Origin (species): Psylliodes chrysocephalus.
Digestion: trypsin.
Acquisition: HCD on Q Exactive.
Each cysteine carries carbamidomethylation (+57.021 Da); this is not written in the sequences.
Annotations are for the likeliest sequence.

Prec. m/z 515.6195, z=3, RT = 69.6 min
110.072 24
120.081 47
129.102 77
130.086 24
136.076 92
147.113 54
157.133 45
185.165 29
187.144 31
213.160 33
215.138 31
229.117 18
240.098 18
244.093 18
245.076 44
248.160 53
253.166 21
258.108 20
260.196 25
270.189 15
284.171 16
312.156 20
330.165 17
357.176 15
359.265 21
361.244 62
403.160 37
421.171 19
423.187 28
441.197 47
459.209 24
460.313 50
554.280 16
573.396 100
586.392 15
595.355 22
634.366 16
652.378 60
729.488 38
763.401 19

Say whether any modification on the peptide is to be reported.
No, nothing to report.

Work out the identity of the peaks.
y1 +K = 147.113 | y2 +T = 248.160 | y3 +L = 361.244 | y4 +V = 460.313 | y5 +L = 573.396 | y7 +GV = 729.488 | b2 +ED = 245.076 | b4 +IT = 459.209 | y1-H2O = 129.102 | y1-NH3 = 130.086 | b4-H2O = 441.197 | b5-H2O = 554.280 | a3 = 330.165

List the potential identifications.
EDITLDEGVLVLTK, 99%

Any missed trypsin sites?
None.